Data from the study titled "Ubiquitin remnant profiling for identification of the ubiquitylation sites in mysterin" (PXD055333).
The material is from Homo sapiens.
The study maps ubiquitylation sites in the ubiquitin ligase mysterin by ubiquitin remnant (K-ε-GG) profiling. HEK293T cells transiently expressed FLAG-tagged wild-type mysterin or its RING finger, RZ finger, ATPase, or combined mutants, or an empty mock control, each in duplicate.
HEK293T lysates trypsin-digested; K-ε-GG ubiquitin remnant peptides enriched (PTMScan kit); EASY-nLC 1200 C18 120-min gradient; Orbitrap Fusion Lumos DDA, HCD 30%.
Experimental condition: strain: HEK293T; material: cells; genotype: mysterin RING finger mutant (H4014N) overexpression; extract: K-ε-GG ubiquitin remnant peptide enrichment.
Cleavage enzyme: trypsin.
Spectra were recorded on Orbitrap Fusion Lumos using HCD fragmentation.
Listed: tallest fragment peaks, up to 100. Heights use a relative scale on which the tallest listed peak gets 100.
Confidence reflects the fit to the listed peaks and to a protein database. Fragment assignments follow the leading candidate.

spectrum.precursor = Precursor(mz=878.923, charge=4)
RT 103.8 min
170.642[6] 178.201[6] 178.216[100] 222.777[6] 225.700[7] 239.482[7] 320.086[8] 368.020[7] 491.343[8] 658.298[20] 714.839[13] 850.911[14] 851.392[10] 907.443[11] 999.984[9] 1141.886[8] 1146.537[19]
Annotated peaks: 1146.537: y9, 850.911: y15++, 907.443: y16++, 658.298: b12++, 714.839: b13++
Candidates:
#1 KHSADVMSEMAQIAEALLQAGANPNMQDSK[+114.0429]GR | 0.60
Neutral mass: 3511.663 Da